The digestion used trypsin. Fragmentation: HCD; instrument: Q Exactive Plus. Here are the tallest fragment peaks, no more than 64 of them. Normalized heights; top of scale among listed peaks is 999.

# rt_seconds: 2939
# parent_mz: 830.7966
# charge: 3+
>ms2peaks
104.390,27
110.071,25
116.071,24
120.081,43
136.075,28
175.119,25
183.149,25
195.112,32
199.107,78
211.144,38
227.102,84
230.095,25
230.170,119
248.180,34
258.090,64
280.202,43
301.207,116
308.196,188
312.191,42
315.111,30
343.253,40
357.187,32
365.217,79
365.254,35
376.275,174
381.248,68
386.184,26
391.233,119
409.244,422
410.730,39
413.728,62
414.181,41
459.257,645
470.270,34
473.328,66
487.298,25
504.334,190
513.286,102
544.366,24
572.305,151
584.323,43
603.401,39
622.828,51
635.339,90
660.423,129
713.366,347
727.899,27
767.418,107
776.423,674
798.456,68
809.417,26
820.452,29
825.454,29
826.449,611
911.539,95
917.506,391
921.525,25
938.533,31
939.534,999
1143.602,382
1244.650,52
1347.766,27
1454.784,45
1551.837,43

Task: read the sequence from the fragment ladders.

The neutral mass of the precursor (m/z 830.7966, 3+) is 2489.368 Da.

y ions: C-terminus first, starting mass water plus a proton (19.018):
y1 376.275: +357.257 = K(+229.16)
y2 504.334: +128.059 = Q
y3 603.401: +99.067 = V
y4 660.423: +57.022 = G
y5 820.452: +160.029 = C(+57.02)
y6 917.506: +97.054 = P
y8 1143.602: +226.096 = a gap (could be E + P, in either order)
y9 1244.650: +101.048 = T
y11 1454.784: +210.134 = a gap (could be L/I + P, in either order)
y12 1551.837: +97.053 = P
What remains between the final y ion and the whole peptide (MH+)? 938.54 = a gap of unknown composition

b series, read from the N-terminus, beginning at a proton (1.007):
b1 301.207: +300.200 = A with the terminal +229.16
b3 513.286: +212.079 = a gap (could be D + P, in either order)
b4 584.323: +71.037 = A
b5 713.366: +129.043 = E
b6 826.449: +113.083 = L/I
b7 939.534: +113.085 = L/I
b? 1347.766: +408.232 = a gap of unknown composition

Combined: [+229.1629]-A[gap 212.079]AELLP[gap 210.134]T[gap 226.096]PC[+57.0215]GVQK[+229.1629]. These steps give only the mass of each gap. Each L may be isoleucine.

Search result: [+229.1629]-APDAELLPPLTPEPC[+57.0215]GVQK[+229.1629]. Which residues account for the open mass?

PD accounts for the 212.079 gap (calc. 212.080).
PL accounts for the 210.134 gap (calc. 210.137).
PE accounts for the 226.096 gap (calc. 226.095).
Total: 2489.361 Da calculated, 2489.368 Da from the precursor.

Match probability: 0.99
Ion assignments:
m/z 376.275: y1
m/z 504.334: y2
m/z 603.401: y3
m/z 660.423: y4
m/z 820.452: y5
m/z 410.730: y5++
m/z 917.506: y6
m/z 459.257: y6++
m/z 1143.602: y8
m/z 572.305: y8++
m/z 1244.650: y9
m/z 622.828: y9++
m/z 1454.784: y11
m/z 727.899: y11++
m/z 1551.837: y12
m/z 776.423: y12++
m/z 301.207: b1
m/z 513.286: b3
m/z 584.323: b4
m/z 713.366: b5
m/z 826.449: b6
m/z 939.534: b7
m/z 1347.766: b11
m/z 767.418: y12-H2O++
m/z 921.525: b7-H2O
m/z 798.456: a6
m/z 911.539: a7
m/z 183.149: int LP-CO
m/z 195.112: int PP
m/z 199.107: int TP
m/z 211.144: int LP
m/z 227.102: int PE
m/z 230.095: int PC[+57.0215]-CO
m/z 258.090: int PC[+57.0215]
m/z 308.196: int LPP
m/z 312.191: int PLT
m/z 315.111: int PC[+57.0215]G
m/z 409.244: int PPLT
m/z 414.181: int PC[+57.0215]GV
m/z 635.339: int PPLTPE
m/z 230.170: whole tag